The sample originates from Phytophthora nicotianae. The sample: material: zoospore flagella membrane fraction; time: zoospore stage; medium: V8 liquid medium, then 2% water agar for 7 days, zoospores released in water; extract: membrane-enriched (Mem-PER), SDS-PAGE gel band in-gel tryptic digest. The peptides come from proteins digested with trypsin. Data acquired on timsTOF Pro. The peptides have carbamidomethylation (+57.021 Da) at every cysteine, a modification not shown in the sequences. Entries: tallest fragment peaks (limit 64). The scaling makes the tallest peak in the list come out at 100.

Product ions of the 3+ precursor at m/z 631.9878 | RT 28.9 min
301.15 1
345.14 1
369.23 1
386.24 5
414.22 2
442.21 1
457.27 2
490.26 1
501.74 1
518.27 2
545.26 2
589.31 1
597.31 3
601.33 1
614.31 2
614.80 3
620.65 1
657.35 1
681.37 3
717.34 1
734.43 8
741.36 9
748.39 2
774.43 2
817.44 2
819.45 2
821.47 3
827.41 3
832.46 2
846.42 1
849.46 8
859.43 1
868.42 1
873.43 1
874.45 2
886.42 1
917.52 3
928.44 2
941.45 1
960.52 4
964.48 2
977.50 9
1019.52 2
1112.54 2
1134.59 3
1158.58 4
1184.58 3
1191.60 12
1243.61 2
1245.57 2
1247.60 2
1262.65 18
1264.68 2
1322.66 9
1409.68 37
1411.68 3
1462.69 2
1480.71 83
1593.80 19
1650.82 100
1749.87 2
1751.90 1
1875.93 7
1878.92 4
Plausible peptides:
* SGVGIASMGVM[Oxidation]RPELAM[Oxidation]R (0.80)
* SGVGIASM[Oxidation]GVM[Oxidation]RPELAMR (0.10)
* SGVGIASM[Oxidation]GVMRPELAM[Oxidation]R (0.05)
Positional isomers that this scan does not fully resolve.
Annotation (top candidate):
301.15 1 b4
345.14 1 none
369.23 1 none
386.24 5 none
414.22 2 none
442.21 1 none
457.27 2 none
490.26 1 none
501.74 1 none
518.27 2 y8^2+
545.26 2 none
589.31 1 none
597.31 3 none
601.33 1 none
614.31 2 none
614.80 3 none
620.65 1 none
657.35 1 none
681.37 3 none
717.34 1 none
734.43 8 none
741.36 9 none
748.39 2 none
774.43 2 none
817.44 2 none
819.45 2 none
821.47 3 none
827.41 3 none
832.46 2 none
846.42 1 none
849.46 8 none
859.43 1 b10
868.42 1 none
873.43 1 none
874.45 2 none
886.42 1 none
917.52 3 none
928.44 2 none
941.45 1 none
960.52 4 none
964.48 2 none
977.50 9 none
1019.52 2 none
1112.54 2 none
1134.59 3 y9
1158.58 4 none
1184.58 3 none
1191.60 12 y10
1243.61 2 none
1245.57 2 none
1247.60 2 none
1262.65 18 none
1264.68 2 none
1322.66 9 y11
1409.68 37 y12
1411.68 3 none
1462.69 2 y13-H2O
1480.71 83 y13
1593.80 19 y14
1650.82 100 y15
1749.87 2 y16
1751.90 1 none
1875.93 7 none
1878.92 4 none